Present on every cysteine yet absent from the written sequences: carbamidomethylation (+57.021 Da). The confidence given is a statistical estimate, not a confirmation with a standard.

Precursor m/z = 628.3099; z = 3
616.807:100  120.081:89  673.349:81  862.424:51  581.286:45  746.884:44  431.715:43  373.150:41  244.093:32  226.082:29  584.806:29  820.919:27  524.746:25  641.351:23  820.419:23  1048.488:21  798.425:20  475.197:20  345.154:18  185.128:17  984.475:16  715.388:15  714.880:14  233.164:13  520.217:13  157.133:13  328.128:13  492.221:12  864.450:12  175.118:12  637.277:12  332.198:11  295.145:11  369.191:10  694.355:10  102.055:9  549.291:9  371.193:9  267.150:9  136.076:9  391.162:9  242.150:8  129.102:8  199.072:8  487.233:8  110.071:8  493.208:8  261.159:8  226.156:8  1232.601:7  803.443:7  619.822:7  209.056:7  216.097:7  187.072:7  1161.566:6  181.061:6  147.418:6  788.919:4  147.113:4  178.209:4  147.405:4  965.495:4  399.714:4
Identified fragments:
102.055	a1
120.081	immonium F
157.133	internal-IA-CO
175.118	y1
185.128	internal-IA
187.072	internal-GE
216.097	a2
226.082	b2-H2O
226.156	internal-PK
233.164	internal-FI-CO
242.150	internal-ALG
244.093	b2
261.159	internal-FI
267.150	internal-FF-CO
295.145	internal-FF
332.198	internal-FIA
371.193	internal-ALGE
373.150	b3-H2O
391.162	b3
399.714	y6-CH4SO^2
431.715	y6^2
487.233	y7-H2O^2
520.217	b4-H2O
524.746	y8^2
549.291	y9-CH4SO^2
581.286	y9^2
584.806	y10-CH4SO^2
616.807	y10^2
637.277	y4
641.351	y11-CH4SO^2
673.349	y11^2
714.880	y12-CH4SO^2
715.388	y12-CH4SO^2 iso1
746.884	y12^2
798.425	y6-CH4SO
820.419	y13^2
820.919	y13^2 iso1
862.424	y6
984.475	y8-CH4SO
1048.488	y8
1161.566	y9
1232.601	y10
Peptide: ENFFIALGEPKWM(ox)ER
Match probability: 0.99
Could also be: none found
Modifications: oxidation on M13; Theoretical neutral mass: 1881.9084 Da; Precursor error: -0.3 ppm; Matched intensity: 84%; Backbone bonds with an ion: 9 of 14; Measured neutral mass: 1881.908 Da; Cleavage: one end was not made by the enzyme; Residues the ladder does not order: E1-N2, G8-E9, P10-K11, W12-E14

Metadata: The sample: run type: standard; material: synthetic tryptic peptide pool. Tandem mass spectra were obtained on Orbitrap Fusion ETD by means of HCD fragmentation. Material: synthetic peptides.